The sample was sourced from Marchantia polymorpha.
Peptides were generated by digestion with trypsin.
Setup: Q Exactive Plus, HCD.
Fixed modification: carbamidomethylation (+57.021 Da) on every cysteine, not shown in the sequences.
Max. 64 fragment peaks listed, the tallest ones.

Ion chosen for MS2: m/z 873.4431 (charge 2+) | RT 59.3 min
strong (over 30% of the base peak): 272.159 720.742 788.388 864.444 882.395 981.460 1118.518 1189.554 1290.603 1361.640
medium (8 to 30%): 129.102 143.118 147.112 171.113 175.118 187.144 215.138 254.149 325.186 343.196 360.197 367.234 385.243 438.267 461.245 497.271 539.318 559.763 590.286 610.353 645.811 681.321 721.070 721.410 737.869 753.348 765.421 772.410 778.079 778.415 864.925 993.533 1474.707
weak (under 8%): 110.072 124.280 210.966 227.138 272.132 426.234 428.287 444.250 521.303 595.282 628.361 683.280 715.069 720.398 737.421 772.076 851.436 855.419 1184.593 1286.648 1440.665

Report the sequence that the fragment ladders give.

The 2+ precursor ion, m/z 873.4431, has neutral mass 1744.872 Da.

The y series goes from the C-terminus, and its starting value is water plus a proton (19.018):
y1 175.118: +156.100 = R
y3 360.197: +185.079 = a mass that would fit A + N, or G + Q
y4 461.245: +101.048 = T
y5 590.286: +129.041 = E
y6 753.348: +163.062 = Y
y7 882.395: +129.047 = E
y8 981.460: +99.065 = V
y9 1118.518: +137.058 = H
y10 1189.554: +71.036 = A
y11 1290.603: +101.049 = T
y12 1361.640: +71.037 = A
Beyond the last y ion, up to the whole peptide (MH+): 384.24 = unidentified residues

Reading from the N-terminal end, the b series starts at a proton (1.007):
b2 171.113: +170.106 = a mass that would fit A + V, or G + L/I
b3 272.159: +101.046 = T
b4 385.243: +113.084 = L/I
b? 628.361: +243.118 = a mass that would fit D + K, or G + W, or R + S
b? 765.421: +137.060 = H
b? 993.533: +228.112 = a mass that would fit D + L/I, or E + V, or M + P

These singly charged ions give only part of the sequence: <gap 170.106>TLATAHVEYET<gap 185.079>R. I and L are not distinguished.

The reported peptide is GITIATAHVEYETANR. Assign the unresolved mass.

170.106 = GI (calculated 170.106)
185.079 = AN (calculated 185.080)
The peptide's calculated mass is 1744.874 Da.

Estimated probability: 99%
Peak annotations: 175.12 y1; 360.20 y3; 461.25 y4; 590.29 y5; 753.35 y6; 882.40 y7; 981.46 y8; 1118.52 y9; 559.76 y9++; 1189.55 y10; 595.28 y10++; 1290.60 y11; 645.81 y11++; 1361.64 y12; 681.32 y12++; 737.87 y13++; 788.39 y14++; 171.11 b2; 272.16 b3; 385.24 b4; 628.36 b7; 765.42 b8; 993.53 b10; 497.27 b10++; 272.13 y2-NH3; 254.15 b3-H2O; 367.23 b4-H2O; 438.27 b5-H2O; 539.32 b6-H2O; 610.35 b7-H2O; 143.12 a2; 864.44 precursor-H2O++; 864.93 precursor-NH3++; 187.14 int. IT-CO; 215.14 int. IT; 110.07 immonium H